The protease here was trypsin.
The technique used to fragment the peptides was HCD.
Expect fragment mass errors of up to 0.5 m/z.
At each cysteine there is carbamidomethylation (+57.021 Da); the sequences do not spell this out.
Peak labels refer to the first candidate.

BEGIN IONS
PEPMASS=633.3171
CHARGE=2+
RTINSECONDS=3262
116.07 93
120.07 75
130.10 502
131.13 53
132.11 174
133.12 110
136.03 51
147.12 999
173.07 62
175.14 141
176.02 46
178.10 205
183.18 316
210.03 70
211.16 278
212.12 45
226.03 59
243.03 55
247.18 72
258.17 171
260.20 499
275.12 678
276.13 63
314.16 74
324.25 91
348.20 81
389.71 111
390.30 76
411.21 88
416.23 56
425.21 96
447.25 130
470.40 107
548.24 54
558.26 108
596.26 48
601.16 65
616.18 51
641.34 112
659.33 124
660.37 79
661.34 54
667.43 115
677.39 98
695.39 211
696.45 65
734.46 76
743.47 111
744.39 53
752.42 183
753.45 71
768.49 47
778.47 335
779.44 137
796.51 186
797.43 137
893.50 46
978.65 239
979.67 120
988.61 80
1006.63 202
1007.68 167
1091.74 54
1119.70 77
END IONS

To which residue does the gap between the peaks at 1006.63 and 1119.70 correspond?
The separation is 113.07, consistent with leucine or isoleucine (L/I) at residue mass 113.08.

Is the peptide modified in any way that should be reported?
Nope.

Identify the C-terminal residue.
Q (glutamine).

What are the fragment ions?
y_1+ +Q: 147.12
y_2+ +L: 260.20
y_4+ +PL: 470.40
b_2+ +HH: 275.12
b_5+ +GSE: 548.24
b_6+ +F: 695.39
b_6++: 348.20
b_7+ +T: 796.51
b_8+ +P: 893.50
b_8++: 447.25
b_9+ +L: 1006.63
b_10+ +L: 1119.70
y_1-NH3+: 130.10
b_3-H2O+: 314.16
b_6-H2O+: 677.39
b_7-H2O+: 778.47
b_9-H2O+: 988.61
a_2+: 247.18
a_7+: 768.49
imm F: 120.07
b_6+ M+1: 696.45
b_7-H2O+ M+1: 779.44

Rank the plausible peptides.
HHGSEFTPLLQ (near certain, 99%)

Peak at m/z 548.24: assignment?
At m/z 548.24: b_5+, corresponding to the first 5 residues (HHGSE), charge 1+.

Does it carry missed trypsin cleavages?
None were missed.